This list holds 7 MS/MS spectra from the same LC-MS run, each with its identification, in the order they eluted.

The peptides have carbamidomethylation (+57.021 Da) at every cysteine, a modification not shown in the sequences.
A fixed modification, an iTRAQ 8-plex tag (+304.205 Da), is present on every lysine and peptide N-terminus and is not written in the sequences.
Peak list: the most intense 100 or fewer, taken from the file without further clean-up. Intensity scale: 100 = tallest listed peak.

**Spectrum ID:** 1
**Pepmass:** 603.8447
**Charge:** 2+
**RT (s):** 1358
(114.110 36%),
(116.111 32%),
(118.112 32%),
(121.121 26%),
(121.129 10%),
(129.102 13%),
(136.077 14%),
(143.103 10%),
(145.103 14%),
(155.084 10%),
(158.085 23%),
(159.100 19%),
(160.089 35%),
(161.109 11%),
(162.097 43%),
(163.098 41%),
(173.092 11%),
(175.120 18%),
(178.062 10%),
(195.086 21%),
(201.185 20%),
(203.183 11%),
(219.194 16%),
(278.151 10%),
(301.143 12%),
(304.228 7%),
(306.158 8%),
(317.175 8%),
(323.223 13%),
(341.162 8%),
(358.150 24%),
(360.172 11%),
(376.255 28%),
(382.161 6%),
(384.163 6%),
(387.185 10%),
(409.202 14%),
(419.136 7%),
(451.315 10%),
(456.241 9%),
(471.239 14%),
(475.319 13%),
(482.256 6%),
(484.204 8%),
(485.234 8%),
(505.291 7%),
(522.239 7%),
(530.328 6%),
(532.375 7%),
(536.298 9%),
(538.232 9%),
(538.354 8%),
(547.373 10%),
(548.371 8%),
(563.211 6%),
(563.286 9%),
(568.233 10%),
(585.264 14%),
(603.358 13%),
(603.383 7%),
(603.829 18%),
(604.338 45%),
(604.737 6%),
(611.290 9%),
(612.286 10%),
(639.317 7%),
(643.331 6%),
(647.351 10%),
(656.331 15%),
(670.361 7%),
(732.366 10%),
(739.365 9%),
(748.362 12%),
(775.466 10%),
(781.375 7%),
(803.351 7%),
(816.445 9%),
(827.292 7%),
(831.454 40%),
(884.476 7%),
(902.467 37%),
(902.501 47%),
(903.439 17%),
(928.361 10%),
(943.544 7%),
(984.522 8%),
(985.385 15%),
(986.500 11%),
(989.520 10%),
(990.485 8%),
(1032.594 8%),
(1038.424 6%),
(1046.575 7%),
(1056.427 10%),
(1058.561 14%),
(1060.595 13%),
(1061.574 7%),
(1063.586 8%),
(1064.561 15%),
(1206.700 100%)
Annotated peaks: 175.120 y1, 732.366 y6, 831.454 y7, 376.255 b1, 475.319 b2, 775.466 b5, 1032.594 b7, 943.544 b6-H2O, 1206.700 precursor, 114.110 reporter ion, 116.111 reporter ion, 118.112 reporter ion, 121.121 reporter ion
Candidate sequences:
1) AVQATWAR (0.85)
2) other (0.15)

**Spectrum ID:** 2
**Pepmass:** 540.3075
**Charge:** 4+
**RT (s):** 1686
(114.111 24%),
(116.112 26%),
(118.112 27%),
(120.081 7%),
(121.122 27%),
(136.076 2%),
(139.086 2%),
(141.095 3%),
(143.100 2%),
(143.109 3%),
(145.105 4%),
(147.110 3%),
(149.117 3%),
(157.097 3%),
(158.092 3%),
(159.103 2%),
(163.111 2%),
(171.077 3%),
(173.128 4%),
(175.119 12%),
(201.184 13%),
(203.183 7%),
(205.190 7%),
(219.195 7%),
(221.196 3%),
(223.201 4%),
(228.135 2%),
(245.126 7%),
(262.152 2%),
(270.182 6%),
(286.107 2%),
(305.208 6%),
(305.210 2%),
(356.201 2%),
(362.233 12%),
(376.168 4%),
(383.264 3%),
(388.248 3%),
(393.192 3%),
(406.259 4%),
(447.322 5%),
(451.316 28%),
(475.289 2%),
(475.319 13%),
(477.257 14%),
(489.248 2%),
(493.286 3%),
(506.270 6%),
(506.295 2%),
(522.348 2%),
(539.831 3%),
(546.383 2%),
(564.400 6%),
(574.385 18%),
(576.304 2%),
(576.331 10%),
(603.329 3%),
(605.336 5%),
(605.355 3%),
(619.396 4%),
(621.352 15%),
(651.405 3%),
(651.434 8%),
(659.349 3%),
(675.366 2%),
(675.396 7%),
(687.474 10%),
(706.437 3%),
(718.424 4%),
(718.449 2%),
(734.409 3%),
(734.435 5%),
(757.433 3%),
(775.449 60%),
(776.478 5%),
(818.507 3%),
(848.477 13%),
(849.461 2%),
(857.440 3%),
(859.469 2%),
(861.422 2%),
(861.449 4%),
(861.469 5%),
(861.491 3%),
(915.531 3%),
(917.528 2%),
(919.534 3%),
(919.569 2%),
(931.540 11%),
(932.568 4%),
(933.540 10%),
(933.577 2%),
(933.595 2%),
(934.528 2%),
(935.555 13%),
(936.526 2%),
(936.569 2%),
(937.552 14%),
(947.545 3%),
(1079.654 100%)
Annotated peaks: 451.316 y1, 564.400 y2, 651.434 y3, 406.259 b1, 493.286 b2, 621.352 b3, 734.435 b4, 848.477 b5, 947.545 b6, 706.437 a4, 305.210 cleaved tag, 114.111 reporter ion, 116.112 reporter ion, 118.112 reporter ion, 121.122 reporter ion
Candidate sequences:
1) TSQLNVGTSTDVSLK (0.90)
Apparently also in the isolation window: GLVLMSR/2 at m/z 540.33, with 175.119 y1, 262.152 y2, 393.192 y3, 475.319 b2, 574.385 b3, 687.474 b4, 718.424 y6, 818.507 b5

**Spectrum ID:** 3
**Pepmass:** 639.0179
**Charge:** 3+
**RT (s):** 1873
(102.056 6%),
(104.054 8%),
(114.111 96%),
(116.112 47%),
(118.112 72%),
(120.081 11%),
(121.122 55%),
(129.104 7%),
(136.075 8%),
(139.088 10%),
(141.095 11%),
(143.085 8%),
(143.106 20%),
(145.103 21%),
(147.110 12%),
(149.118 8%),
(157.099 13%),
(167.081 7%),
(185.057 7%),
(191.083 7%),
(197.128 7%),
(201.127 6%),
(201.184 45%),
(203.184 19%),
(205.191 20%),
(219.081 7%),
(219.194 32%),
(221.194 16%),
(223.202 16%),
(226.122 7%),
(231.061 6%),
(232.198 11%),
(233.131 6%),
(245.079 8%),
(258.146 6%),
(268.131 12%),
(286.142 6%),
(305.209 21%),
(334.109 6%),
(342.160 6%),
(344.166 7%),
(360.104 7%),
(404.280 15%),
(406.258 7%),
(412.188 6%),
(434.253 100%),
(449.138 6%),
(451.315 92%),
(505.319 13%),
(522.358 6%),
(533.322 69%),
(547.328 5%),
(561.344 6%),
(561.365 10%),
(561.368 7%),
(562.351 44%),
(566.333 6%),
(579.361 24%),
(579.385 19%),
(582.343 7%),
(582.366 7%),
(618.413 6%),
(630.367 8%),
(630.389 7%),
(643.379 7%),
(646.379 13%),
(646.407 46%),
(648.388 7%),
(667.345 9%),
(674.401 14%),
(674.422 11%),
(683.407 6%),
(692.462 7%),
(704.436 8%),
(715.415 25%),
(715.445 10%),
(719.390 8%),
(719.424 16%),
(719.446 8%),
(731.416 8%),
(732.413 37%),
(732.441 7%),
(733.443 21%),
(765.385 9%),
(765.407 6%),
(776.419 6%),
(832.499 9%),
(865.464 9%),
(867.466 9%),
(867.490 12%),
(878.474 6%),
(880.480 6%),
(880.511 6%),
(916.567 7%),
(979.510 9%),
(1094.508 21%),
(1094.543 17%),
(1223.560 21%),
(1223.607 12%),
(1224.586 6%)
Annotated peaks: 451.315 y1, 579.385 y2, 692.462 y3, 434.253 b1, 533.322 b2, 646.407 b3, 733.443 b4, 979.510 b6, 1094.543 b7, 1223.560 b8, 561.365 y2-H2O, 562.351 y2-NH3, 715.415 b4-H2O, 406.258 a1, 505.319 a2, 618.413 a3, 334.109 SMD internal, 360.104 DDE internal, 102.056 imm(E), 104.054 imm(M), 114.111 reporter ion, 116.112 reporter ion, 118.112 reporter ion, 121.122 reporter ion
Candidate sequences:
1) EVLSMDDEIQK (0.90)

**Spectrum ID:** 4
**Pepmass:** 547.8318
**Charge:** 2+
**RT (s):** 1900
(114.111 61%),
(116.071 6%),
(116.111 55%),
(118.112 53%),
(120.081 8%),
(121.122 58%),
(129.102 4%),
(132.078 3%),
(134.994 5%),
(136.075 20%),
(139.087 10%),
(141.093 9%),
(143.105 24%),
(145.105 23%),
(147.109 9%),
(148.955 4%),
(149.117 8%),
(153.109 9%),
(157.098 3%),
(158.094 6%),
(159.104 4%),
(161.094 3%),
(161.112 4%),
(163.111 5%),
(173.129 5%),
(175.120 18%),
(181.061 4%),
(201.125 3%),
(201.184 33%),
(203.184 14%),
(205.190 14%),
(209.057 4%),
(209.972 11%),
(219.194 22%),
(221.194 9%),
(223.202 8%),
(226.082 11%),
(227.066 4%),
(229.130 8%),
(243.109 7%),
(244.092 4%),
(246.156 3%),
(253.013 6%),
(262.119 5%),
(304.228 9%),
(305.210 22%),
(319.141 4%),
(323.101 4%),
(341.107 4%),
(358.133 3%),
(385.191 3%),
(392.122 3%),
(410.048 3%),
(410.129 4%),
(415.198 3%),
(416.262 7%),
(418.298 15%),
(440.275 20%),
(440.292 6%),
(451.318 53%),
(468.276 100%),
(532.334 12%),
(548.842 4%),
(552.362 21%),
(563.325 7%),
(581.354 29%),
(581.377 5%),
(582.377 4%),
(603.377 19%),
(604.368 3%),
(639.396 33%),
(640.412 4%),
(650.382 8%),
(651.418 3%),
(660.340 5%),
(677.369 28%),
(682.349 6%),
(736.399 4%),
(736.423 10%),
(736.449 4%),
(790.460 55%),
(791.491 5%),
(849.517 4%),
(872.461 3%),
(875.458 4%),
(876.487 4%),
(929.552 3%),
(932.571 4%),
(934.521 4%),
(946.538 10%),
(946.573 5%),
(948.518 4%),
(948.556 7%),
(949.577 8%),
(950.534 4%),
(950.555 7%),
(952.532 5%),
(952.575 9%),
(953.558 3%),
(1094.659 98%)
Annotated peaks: 175.120 y1, 246.156 y2, 416.262 y4, 563.325 y5, 677.369 y6, 418.298 b1, 532.334 b2, 736.423 b4, 849.517 b5, 158.094 y1-NH3, 229.130 y2-NH3, 660.340 y6-NH3, 651.418 a3, 1094.659 precursor, 305.210 cleaved tag, 114.111 reporter ion, 116.111 reporter ion, 118.112 reporter ion, 121.122 reporter ion
Candidate sequences:
1) LNFGLAR (0.90)

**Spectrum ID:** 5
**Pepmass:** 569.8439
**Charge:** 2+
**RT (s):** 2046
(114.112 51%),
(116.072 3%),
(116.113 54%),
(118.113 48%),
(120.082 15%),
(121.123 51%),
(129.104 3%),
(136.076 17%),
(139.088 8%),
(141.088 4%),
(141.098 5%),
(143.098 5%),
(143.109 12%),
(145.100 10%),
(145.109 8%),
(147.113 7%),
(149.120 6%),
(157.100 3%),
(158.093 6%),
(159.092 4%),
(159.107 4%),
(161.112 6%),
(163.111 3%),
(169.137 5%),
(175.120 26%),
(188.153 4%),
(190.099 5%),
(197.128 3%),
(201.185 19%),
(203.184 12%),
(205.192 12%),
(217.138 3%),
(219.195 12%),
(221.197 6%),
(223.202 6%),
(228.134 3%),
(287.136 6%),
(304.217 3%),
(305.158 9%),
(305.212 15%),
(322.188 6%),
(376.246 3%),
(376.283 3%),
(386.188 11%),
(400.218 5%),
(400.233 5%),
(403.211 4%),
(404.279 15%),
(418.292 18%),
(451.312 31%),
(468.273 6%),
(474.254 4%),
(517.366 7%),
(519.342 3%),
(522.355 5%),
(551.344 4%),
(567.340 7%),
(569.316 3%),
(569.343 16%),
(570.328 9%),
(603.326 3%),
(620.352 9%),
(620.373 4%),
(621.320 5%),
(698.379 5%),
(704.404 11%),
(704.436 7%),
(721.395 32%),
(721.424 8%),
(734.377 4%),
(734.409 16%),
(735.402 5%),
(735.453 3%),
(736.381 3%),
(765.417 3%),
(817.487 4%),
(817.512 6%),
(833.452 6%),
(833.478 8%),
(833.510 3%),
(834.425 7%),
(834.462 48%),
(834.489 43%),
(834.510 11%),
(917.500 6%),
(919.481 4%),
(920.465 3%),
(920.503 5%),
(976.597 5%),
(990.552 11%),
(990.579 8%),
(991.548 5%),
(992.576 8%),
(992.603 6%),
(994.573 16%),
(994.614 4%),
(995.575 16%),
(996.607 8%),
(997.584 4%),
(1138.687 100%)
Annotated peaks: 175.120 y1, 322.188 y2, 620.352 y5, 721.395 y6, 418.292 b1, 519.342 b2, 704.436 b4, 817.512 b5, 158.093 y1-NH3, 305.158 y2-NH3, 603.326 y5-NH3, 1138.687 precursor, 305.212 cleaved tag, 114.112 reporter ion, 116.113 reporter ion, 118.113 reporter ion
Candidate sequences:
1) ITANLFR (0.85)
2) LTANIFR (0.05)

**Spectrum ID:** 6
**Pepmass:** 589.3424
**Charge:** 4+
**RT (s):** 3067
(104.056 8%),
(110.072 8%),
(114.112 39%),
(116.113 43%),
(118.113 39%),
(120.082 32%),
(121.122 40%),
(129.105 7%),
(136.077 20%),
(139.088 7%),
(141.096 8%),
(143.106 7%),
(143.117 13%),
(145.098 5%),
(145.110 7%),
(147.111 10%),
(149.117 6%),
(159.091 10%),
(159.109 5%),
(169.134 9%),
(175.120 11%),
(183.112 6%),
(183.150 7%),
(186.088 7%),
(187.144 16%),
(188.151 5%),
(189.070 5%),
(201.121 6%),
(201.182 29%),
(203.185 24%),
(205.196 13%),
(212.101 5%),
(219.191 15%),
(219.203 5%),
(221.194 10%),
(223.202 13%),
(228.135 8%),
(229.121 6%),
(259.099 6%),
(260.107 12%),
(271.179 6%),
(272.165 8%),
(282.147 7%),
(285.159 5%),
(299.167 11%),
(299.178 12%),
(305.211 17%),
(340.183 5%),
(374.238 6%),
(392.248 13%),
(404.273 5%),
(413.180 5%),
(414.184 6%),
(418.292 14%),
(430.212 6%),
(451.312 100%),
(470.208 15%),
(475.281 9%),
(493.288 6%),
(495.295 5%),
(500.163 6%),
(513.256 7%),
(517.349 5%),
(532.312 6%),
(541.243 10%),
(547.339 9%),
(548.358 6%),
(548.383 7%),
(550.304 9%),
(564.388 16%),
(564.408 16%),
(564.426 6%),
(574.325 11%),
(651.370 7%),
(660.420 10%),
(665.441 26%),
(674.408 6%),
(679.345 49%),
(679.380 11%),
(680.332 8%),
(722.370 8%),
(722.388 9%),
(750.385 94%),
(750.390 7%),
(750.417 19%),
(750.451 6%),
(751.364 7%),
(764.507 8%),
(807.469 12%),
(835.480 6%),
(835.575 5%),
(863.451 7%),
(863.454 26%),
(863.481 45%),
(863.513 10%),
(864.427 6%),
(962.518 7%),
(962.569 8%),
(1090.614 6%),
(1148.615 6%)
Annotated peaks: 451.312 y1, 564.408 y2, 665.441 y3, 764.507 y4, 392.248 b1, 493.288 b2, 550.304 b3, 679.345 b4, 750.390 b5, 863.481 b6, 962.518 b7, 1090.614 b8, 475.281 b2-H2O, 532.312 b3-H2O, 722.388 a5, 835.480 a6, 299.167 QGL internal, 104.056 imm(M), 305.211 cleaved tag, 114.112 reporter ion, 116.113 reporter ion, 118.113 reporter ion, 121.122 reporter ion
Candidate sequences:
1) STGEALVQGLMGAAVTLK (0.99)

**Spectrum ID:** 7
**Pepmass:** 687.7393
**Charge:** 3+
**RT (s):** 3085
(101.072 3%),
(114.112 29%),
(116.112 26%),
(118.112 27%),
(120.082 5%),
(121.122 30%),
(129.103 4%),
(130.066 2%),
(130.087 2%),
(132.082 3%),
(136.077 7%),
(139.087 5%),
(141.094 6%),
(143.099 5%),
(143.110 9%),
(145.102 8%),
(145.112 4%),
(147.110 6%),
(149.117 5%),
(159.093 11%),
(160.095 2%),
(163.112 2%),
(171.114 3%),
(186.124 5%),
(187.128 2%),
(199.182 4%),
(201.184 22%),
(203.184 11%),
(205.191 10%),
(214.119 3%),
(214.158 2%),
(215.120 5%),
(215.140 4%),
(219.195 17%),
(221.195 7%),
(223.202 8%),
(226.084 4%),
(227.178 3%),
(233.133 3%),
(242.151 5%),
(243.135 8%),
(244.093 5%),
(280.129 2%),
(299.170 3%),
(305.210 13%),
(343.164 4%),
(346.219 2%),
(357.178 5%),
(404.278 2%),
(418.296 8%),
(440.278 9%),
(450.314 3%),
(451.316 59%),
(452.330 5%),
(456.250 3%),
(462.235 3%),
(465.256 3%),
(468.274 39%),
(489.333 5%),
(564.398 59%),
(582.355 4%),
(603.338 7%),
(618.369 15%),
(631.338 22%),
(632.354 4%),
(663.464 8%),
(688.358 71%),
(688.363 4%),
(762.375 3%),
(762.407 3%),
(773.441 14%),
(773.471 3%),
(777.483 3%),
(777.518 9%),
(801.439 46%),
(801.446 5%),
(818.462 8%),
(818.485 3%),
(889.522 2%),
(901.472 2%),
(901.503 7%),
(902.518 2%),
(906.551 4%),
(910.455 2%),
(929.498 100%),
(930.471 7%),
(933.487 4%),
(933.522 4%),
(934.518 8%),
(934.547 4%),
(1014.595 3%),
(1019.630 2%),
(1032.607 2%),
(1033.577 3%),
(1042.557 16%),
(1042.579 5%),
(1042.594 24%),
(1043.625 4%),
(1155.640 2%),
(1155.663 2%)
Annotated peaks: 451.316 y1, 564.398 y2, 663.464 y3, 777.518 y4, 906.551 y5, 1019.630 y6, 468.274 b1, 631.338 b2, 801.446 b4, 929.498 b5, 1042.594 b6, 1155.663 b7, 889.522 y5-NH3, 440.278 a1, 603.338 a2, 773.441 a4, 901.503 a5, 171.114 GL internal, 186.124 NV-CO internal, 214.119 NV internal, 243.135 LE internal, 244.093 EN internal, 299.170 GLQ internal, 357.178 LEN internal, 462.235 YGLQ internal, 136.077 imm(Y), 305.210 cleaved tag, 114.112 reporter ion, 116.112 reporter ion, 118.112 reporter ion, 121.122 reporter ion
Candidate sequences:
1) YYGLQILENVIK (0.99)

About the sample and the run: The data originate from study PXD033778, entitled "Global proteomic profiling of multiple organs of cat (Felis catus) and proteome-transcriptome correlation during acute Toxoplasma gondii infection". The specimen is from Felis catus. Experimental condition: time: 7 days post-infection. Proteins were subjected to digestion with trypsin. Source instrument: TripleTOF 5600.